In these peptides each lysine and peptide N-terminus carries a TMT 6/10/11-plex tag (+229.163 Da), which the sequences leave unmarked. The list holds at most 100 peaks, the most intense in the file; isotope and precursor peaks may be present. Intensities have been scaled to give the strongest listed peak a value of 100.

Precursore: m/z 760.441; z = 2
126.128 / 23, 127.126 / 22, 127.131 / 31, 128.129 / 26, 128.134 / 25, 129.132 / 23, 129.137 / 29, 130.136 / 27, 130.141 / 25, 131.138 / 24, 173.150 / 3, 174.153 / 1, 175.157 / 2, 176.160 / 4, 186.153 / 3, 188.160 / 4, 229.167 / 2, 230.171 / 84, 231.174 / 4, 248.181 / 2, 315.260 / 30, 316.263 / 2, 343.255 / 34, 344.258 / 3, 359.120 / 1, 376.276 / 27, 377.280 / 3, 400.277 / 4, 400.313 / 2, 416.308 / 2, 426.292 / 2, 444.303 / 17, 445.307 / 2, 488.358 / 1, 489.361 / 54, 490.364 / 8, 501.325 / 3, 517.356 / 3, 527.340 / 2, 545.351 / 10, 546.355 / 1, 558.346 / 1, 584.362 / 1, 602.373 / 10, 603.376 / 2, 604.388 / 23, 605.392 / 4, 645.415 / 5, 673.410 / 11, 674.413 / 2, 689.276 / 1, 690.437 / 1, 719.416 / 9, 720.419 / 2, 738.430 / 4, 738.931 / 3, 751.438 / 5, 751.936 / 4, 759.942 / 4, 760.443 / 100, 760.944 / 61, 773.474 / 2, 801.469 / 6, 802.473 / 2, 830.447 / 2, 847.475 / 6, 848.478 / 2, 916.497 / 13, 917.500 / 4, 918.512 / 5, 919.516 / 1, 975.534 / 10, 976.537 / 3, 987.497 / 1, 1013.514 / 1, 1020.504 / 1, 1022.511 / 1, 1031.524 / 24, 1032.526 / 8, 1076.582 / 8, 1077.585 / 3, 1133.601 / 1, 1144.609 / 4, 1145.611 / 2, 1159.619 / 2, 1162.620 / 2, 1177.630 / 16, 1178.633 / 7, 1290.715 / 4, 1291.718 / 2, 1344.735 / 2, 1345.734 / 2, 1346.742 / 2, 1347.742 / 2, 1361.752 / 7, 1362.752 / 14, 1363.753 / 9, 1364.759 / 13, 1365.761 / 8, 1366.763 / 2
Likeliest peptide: ITTGAQDDLK (0.99)
Modified residues: only the fixed ones
Monoisotopic mass: 1518.8659 Da
Bond coverage: 9 of 9
Source protein: AFG3 like matrix AAA peptidase subunit 2, isoform A (Afg3l2, Q8T4G5)
Protein's organism: Drosophila melanogaster
Neutral mass: 1518.867 Da
Peak assignments: reporter ion = 126.128 | reporter ion = 127.126 | reporter ion = 127.131 | reporter ion = 128.129 | reporter ion = 128.134 | reporter ion = 129.132 | reporter ion = 129.137 | reporter ion = 130.136 | reporter ion = 130.141 | reporter ion = 131.138 | whole tag = 230.171 | whole tag+i = 231.174 | a1 = 315.260 | a1+i = 316.263 | b1 = 343.255 | b1+i = 344.258 | QDD internal = 359.120 | y1 = 376.276 | y1+i = 377.280 | a2 = 416.308 | b2-18 = 426.292 | b2 = 444.303 | b2+i = 445.307 | y2 = 489.361 | y2+i = 490.364 | a3 = 517.356 | b3-18 = 527.340 | b3 = 545.351 | b3+i = 546.355 | b4-18 = 584.362 | b4 = 602.373 | b4+i = 603.376 | y3 = 604.388 | y3+i = 605.392 | a5 = 645.415 | b5 = 673.410 | b5+i = 674.413 | y4 = 719.416 | y4+i = 720.419 | precursor-18^2 = 751.438 | precursor-18^2+i = 751.936 | precursor^2 = 760.443 | precursor^2+i = 760.944 | a6 = 773.474 | b6 = 801.469 | b6+i = 802.473 | y5-17 = 830.447 | y5 = 847.475 | y5+i = 848.478 | b7 = 916.497 | b7+i = 917.500 | y6 = 918.512 | y6+i = 919.516 | y7 = 975.534 | y7+i = 976.537 | b8-18 = 1013.514 | b8 = 1031.524 | b8+i = 1032.526 | y8 = 1076.582 | y8+i = 1077.585 | b9 = 1144.609 | b9+i = 1145.611 | y9-18 = 1159.619 | y9 = 1177.630 | y9+i = 1178.633

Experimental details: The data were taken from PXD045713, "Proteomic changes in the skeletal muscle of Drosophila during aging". The material is from Drosophila melanogaster. Peptides were generated by digestion with trypsin. Peptides were fragmented with HCD and the spectra were recorded on Orbitrap Fusion.